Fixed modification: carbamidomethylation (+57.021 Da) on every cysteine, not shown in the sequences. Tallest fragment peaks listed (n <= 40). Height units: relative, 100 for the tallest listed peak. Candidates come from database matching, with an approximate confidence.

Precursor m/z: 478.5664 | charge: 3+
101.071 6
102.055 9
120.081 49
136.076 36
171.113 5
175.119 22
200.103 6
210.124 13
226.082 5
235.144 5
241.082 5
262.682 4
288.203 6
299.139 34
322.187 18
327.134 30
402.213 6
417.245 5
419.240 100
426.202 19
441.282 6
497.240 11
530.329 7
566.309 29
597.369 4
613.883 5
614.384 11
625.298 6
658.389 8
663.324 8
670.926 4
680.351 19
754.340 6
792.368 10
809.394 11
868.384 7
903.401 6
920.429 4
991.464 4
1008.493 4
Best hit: YYVAQENFPFR - 99%
Modifications: none
Calculated mass: 1432.6776 Da
Explained intensity: 86%
Bonds covered: 9 of 10
Protein match: Condensin complex subunit 1 (dpy-28, Q9U2M1)
Protein positions: 590-600
Protein's organism: Caenorhabditis elegans
Measured neutral mass: 1432.677 Da
Residues the ladder does not order: none
Identified fragments: y1 175.119 | y2 322.187 | y3 419.240 | y3²⁺ 210.124 | y4 566.309 | y5 680.351 | y6 809.394 | y8 1008.493 | b2 327.134 | b3 426.202 | b4 497.240 | b5 625.298 | b6 754.340 | b7 868.384 | y3-NH3 402.213 | y5-NH3 663.324 | y6-NH3 792.368 | y7-NH3 920.429 | y8-NH3 991.464 | a2 299.139 | VA internal 171.113 | AQ internal 200.103 | imm(Q) 101.071 | imm(E) 102.055 | imm(F) 120.081 | imm(Y) 136.076

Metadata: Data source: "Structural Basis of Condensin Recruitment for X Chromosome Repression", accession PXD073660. Sample: Caenorhabditis elegans. Experimental condition: treatment: BS3 cross-linking; dose: 0.5 mM BS3; extract: in-gel trypsin digest of cross-linked bands. The protease here was trypsin. Instrument of acquisition: Orbitrap Ascend.